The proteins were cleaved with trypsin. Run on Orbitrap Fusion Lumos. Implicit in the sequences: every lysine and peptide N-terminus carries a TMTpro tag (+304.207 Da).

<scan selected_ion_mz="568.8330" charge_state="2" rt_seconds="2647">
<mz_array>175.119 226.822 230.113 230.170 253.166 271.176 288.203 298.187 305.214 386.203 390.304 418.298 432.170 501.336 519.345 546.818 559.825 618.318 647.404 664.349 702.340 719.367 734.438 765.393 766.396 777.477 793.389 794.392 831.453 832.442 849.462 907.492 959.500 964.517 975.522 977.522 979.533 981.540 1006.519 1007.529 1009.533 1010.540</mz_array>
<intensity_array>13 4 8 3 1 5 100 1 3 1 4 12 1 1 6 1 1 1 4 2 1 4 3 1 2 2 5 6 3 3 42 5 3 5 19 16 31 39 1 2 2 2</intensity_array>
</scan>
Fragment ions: y1 175.12, y2 288.20, y5 618.32, y6 719.37, b1 418.30, b2 519.35, b3 647.40, b4 734.44, b5 849.46, y2-NH3 271.18, y3-NH3 386.20, y6-NH3 702.34, b2-H2O 501.34, b5-H2O 831.45, b5-NH3 832.44, a1 390.30, precursor-H2O^2 559.83, internal-TQ 230.11, internal-TQSD 432.17, cleaved tag 305.21
Possible peptides:
1) LTQSDIR | 98%
Formula: C42[13C]7H86N12[15N]2O16; Mass error: -0.6 ppm; Precursor neutral mass: 1135.651 Da